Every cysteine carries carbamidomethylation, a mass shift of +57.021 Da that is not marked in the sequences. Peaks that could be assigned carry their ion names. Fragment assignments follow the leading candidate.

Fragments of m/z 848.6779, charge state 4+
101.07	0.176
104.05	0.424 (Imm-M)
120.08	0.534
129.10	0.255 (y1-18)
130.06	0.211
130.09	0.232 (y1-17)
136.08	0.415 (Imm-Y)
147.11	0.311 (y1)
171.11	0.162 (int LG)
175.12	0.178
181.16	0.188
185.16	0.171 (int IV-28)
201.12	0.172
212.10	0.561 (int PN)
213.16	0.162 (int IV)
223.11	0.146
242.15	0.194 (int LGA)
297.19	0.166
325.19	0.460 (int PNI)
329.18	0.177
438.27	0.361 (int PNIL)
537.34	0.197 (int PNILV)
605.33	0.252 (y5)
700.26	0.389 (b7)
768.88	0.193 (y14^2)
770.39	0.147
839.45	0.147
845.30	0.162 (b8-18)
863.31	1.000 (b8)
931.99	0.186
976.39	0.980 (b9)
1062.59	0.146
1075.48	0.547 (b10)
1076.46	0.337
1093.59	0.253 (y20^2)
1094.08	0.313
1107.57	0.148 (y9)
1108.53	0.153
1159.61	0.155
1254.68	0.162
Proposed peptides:
#1 SHGSESDYIVMPNILVLGAAVMMENKPM(ox)TLK: 0.85
Mods: oxidation on M28
Formula: C147H243N37O46S4
Calculated mass: 3390.6696 Da
Precursor error: +3.8 ppm
Share of listed intensity explained: 68%
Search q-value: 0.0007
From protein: Scavenger receptor class B member 1 (SCARB1, Q8WTV0)
Residues: 126-156
Species: Homo sapiens
Neutral mass: 3390.682 Da
Order taken from the database: S1-D7, P12-L17, G18-M22, M23-K26, P27-L30

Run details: Taxonomy: Homo sapiens. Conditions of this sample: strain: VCaP; material: prostate cancer cell line. Enzyme used for proteolysis: trypsin. Instrument: Q Exactive Plus (fragmentation by HCD).